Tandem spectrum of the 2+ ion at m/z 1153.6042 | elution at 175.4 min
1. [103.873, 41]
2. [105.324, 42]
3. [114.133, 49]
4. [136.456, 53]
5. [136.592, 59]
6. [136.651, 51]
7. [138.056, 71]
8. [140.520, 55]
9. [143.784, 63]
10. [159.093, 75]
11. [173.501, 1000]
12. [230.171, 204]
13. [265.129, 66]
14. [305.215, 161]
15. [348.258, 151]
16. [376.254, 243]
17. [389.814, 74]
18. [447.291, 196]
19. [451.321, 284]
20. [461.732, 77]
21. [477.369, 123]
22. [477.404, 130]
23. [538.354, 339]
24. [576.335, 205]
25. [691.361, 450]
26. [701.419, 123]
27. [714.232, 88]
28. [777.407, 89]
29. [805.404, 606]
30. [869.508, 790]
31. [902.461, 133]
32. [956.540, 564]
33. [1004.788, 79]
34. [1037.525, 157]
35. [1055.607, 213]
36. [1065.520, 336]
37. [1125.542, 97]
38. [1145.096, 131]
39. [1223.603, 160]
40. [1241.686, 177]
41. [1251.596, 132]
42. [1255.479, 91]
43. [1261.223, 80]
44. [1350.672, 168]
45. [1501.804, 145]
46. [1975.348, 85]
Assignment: (+304.21)-AAEDNPYWVSPAYSK(+304.21) (prob. 99%)
Elemental formula: C94[13C]14H158N20[15N]4O31
Theoretical neutral mass: 2305.1876 Da
Organism: Mus musculus
Precursor neutral mass: 2305.194 Da
Fragment assignments: 869.508 -> y5; 805.404 -> b5; 956.540 -> y6; 691.361 -> b4; 538.354 -> y2; 1065.520 -> b7; 451.321 -> y1; 376.254 -> b1; 1055.607 -> y7; 576.335 -> b3; 447.291 -> b2; 1241.686 -> y8; 1350.672 -> b9; 305.215 -> cleaved tag; 1223.603 -> a8; 1037.525 -> a7; 348.258 -> a1; 1501.804 -> y10; 902.461 -> b6; 1251.596 -> b8; 1145.096 -> prec-NH3++; 701.419 -> y3; 777.407 -> a5; 159.093 -> immonium W

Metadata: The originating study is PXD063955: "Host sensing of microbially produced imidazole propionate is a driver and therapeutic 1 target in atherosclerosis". Species sampled: Mus musculus. Cleavage enzyme: trypsin. Fragmentation: HCD; instrument: Orbitrap Fusion.